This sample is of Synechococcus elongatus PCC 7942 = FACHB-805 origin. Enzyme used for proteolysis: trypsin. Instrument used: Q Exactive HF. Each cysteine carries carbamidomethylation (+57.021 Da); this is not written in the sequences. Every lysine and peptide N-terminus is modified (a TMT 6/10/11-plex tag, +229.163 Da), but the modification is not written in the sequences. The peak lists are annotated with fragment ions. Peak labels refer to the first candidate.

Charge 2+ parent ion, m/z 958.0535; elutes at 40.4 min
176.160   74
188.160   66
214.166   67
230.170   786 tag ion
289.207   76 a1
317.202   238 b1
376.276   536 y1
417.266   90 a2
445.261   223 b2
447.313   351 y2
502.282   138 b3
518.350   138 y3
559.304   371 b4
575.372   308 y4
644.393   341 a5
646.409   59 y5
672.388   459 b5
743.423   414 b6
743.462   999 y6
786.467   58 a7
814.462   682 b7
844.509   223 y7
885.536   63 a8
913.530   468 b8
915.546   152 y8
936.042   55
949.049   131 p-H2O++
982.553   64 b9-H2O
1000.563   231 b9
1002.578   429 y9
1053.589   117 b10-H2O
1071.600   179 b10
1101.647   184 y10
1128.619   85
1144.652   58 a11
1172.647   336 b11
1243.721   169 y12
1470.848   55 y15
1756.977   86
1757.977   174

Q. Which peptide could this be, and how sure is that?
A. SQGGIAAVSATPAGAAK (high, 99%)

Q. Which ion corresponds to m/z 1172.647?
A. The ion observed at m/z 1172.647 is b11. It represents the first 11 residues (SQGGIAAVSAT), charge 1+.